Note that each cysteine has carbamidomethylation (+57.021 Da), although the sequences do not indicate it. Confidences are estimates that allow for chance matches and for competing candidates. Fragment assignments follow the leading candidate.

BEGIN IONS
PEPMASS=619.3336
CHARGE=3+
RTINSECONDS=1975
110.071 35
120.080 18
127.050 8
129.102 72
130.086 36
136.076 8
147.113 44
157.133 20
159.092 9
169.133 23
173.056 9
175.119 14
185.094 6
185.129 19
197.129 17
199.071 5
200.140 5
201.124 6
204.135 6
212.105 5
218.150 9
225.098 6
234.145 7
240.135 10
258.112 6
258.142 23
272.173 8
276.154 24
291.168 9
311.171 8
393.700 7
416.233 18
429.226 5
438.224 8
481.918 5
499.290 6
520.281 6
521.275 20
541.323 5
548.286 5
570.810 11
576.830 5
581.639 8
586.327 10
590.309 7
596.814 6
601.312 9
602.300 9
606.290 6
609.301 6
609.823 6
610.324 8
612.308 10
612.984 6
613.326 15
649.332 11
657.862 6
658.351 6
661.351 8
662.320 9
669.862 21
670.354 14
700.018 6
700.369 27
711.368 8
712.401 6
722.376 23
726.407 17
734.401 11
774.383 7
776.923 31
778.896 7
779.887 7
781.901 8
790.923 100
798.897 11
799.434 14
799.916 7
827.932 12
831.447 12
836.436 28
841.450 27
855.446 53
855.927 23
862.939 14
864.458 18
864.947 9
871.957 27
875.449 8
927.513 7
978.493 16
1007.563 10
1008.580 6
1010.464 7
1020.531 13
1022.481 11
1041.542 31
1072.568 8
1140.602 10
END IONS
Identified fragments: y1 +K at 147.113, y2 +E at 276.154, y11++ at 657.862, y12++ +E at 722.376, y13++ +D at 779.887, y14++ +L at 836.436, y15++ +A at 871.957, y15+++ at 581.639, b2 +IA at 185.129, b9++ at 520.281, b10++ +L at 576.830, b12++ +GE at 669.862, b13++ +L at 726.407, b14++ +E at 790.923, b15++ +E at 855.446, y1-H2O at 129.102, y1-NH3 at 130.086, y2-H2O at 258.142, y10-H2O at 1140.602, y10-H2O++ at 570.810, y14-NH3++ at 827.932, y15-H2O++ at 862.939, b12-NH3++ at 661.351, a2 at 157.133, parent-H2O+++ at 613.326
Interpretation: IALDERGQRLGELEEK
How sure: secure
PTMs: none; Chemical formula: C78H134N24O28; Bonds covered: 11 of 15; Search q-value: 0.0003; Measured neutral mass: 1854.979 Da

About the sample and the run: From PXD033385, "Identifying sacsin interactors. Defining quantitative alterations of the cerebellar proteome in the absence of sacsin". Species listed for the study: Homo sapiens and Mus musculus. Recorded for this sample: strain: C57BL/6; material: cerebellum; genotype: wild type; extract: whole tissue lysate (8 M urea); method: Orbitrap Exploris 480. Digest: trypsin. The spectra were recorded with HCD fragmentation.